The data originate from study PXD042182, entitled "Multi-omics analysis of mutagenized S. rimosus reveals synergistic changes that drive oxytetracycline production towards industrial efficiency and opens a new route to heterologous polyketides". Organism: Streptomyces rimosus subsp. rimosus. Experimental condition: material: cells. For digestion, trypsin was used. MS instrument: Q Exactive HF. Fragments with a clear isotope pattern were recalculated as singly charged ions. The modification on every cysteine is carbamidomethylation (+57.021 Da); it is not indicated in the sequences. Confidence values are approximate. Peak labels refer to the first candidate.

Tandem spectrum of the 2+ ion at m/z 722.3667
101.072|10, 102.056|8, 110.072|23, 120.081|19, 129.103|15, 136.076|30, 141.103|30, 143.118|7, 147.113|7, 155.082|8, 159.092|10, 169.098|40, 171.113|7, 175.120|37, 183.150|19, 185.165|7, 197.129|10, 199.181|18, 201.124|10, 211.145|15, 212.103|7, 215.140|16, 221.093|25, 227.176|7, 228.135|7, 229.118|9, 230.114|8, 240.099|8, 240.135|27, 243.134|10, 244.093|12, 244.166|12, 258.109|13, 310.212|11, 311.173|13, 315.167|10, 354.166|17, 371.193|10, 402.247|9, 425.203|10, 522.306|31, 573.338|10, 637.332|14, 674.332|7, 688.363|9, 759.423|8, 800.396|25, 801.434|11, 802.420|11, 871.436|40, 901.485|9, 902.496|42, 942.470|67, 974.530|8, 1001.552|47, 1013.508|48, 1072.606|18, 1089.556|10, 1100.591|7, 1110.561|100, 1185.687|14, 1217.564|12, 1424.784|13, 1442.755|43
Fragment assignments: 175.12 y1 +R, 522.31 y4 +TFV, 637.33 y5 +D, 800.40 y6 +Y, 871.44 y7 +A, 942.47 y8 +A, 1013.51 y9 +A, 1110.56 y10 +P, 221.09 b2 +YG, 240.14 PAA internal, 311.17 PAAA internal, 120.08 F immonium, 136.08 Y immonium
Sequence: YGLPAAAYDTFVR
Estimated probability: 0.99
PTMs: none
Share of listed intensity explained: 40%
Protein match: Phosphotransferase enzyme family protein (SRIMR7_08490, A0ABY3YVW7)
Location: 224-236
Taxon: Streptomyces rimosus
Measured neutral mass: 1442.719 Da
Order taken from the database: Y1-G2, T10-V12